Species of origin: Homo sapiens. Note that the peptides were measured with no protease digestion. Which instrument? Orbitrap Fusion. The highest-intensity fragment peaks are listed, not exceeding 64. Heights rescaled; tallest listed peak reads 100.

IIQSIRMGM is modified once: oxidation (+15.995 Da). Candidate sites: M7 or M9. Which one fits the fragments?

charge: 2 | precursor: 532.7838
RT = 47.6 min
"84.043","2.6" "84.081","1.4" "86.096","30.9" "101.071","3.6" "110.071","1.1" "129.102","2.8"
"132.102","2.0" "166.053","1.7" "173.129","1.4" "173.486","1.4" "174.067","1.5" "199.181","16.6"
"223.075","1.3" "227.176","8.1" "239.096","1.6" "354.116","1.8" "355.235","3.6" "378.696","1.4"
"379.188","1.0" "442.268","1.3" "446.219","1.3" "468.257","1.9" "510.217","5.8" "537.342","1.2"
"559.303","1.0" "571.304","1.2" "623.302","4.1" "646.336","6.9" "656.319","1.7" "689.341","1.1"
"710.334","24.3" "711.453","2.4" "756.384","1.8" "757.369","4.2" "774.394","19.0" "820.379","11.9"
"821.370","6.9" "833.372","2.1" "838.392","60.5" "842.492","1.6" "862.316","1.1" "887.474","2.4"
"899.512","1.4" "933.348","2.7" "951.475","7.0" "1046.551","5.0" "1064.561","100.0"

Evidence: y(1) at 166.053, b(7) at 842.492 and b(8) at 899.512. Fits M9. Does not fit M7. The modified site is M9, giving IIQSIRMGM(+15.99).

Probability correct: 0.99
Peaks accounted for: precursor = 1064.56; y(7) = 838.39; immonium L/I = 86.10; y(6) = 710.33; y(7)-CH4SO = 774.39; a(2) = 199.18; y(7)-H2O = 820.38; b(2) = 227.18; y(8) = 951.48; y(6)-CH4SO = 646.34; y(7)-NH3 = 821.37; y(4) = 510.22; y(5) = 623.30; immonium Q = 101.07; b(3) = 355.24; immonium Q-NH3 = 84.04; y(8)-CH4SO = 887.47; b(6) = 711.45; y(3) = 354.12; y(1) = 166.05; b(7) = 842.49; b(8) = 899.51; y(2) = 223.08; b(4) = 442.27; y(4)-CH4SO = 446.22; b(5)-H2O = 537.34; y(5)-CH4SO = 559.30